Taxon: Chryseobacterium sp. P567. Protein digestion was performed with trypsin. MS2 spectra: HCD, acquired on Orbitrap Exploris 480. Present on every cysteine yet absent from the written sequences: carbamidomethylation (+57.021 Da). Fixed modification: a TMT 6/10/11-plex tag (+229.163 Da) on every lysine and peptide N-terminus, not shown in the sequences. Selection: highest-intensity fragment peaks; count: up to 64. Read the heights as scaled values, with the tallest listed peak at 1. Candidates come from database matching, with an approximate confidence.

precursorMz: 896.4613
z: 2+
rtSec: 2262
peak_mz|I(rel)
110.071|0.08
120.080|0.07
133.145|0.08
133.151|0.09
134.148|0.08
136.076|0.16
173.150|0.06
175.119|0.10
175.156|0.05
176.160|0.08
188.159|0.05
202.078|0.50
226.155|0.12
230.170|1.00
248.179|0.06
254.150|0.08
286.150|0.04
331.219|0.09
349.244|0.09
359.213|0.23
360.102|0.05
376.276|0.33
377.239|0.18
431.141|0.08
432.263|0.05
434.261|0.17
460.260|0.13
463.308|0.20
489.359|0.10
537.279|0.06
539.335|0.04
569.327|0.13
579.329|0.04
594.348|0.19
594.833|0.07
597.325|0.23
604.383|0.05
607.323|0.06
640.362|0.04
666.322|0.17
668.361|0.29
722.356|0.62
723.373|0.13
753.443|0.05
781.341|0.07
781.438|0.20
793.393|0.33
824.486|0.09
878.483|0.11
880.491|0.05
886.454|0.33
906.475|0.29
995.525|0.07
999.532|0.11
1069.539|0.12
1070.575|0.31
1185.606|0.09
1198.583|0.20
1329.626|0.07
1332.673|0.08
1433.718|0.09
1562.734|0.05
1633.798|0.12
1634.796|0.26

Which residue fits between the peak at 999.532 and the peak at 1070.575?
Gap of 71.043 observed, consistent with residue mass 71.037 for alanine (A).

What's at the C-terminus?
Lysine (K).

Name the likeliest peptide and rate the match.
- ETFDAIYEMSK | 0.99

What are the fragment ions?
{"cleaved tag": 230.170, "b4": 722.356, "b5": 793.393, "y5": 886.454, "y1": 376.276, "y7": 1070.575, "b6": 906.475, "b1": 359.213, "y2": 463.308, "b8": 1198.583, "y3": 594.348, "immonium Y": 136.076, "b2": 460.260, "b7": 1069.539, "y6": 999.532, "a6": 878.483, "y10": 1433.718, "y8": 1185.606, "a1": 331.219, "y9": 1332.673, "immonium F": 120.080, "b9": 1329.626, "b3": 607.323, "a2": 432.263, "a3": 579.329}

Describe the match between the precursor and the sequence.
The m/z calculates to 896.4656, so the error is -4.8 ppm.